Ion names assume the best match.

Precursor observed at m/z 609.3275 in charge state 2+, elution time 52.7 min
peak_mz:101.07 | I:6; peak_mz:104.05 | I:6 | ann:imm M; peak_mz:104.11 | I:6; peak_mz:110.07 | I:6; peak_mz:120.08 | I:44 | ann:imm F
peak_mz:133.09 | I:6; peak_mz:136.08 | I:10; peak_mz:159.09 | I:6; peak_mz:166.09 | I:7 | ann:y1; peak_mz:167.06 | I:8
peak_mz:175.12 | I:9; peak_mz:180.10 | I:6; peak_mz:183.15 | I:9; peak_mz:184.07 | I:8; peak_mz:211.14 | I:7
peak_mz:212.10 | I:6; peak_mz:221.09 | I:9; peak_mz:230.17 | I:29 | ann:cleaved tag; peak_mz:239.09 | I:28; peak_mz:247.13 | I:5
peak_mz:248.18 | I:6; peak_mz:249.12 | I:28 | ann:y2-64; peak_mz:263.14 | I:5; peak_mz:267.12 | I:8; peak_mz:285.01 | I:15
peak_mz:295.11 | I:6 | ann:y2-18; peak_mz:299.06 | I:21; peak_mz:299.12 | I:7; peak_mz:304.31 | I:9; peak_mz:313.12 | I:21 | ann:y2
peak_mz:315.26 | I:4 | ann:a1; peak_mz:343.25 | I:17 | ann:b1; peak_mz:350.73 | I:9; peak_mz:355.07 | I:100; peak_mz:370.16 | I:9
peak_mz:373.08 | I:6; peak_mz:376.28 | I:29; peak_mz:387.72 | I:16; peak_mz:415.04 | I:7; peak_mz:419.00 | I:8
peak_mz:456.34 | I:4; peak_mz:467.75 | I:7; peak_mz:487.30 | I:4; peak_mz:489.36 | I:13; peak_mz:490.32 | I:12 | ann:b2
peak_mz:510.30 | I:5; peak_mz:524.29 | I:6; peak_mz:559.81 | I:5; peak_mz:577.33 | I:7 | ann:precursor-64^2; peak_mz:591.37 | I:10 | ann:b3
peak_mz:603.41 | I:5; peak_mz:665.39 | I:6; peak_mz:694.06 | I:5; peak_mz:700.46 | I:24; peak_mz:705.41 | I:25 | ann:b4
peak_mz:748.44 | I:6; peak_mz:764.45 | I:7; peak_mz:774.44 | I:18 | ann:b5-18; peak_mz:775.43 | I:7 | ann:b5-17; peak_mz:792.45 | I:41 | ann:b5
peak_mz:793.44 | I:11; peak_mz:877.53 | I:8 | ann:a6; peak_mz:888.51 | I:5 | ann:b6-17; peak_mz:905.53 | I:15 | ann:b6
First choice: (tmt)-IFTNSLM(ox)F
ID confidence: near certain, 99%
Modified residues: a TMT 6/10/11-plex tag on the N-terminus and oxidation on M7
Molecular formula: C54[13C]4H89N10[15N]O15S
Bond coverage: 7 of 7
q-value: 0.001
Species: Rattus norvegicus
Cleavage: one end was not made by the enzyme

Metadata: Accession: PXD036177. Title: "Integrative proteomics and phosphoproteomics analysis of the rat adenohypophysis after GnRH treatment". The sample material stems from Rattus norvegicus. Sample details: material: adenohypophysis; multiplexed conditions: negative control and GnRH (gonadorelin) treated. The digest was prepared with trypsin. Spectra from Q Exactive HF, fragmentation method HCD.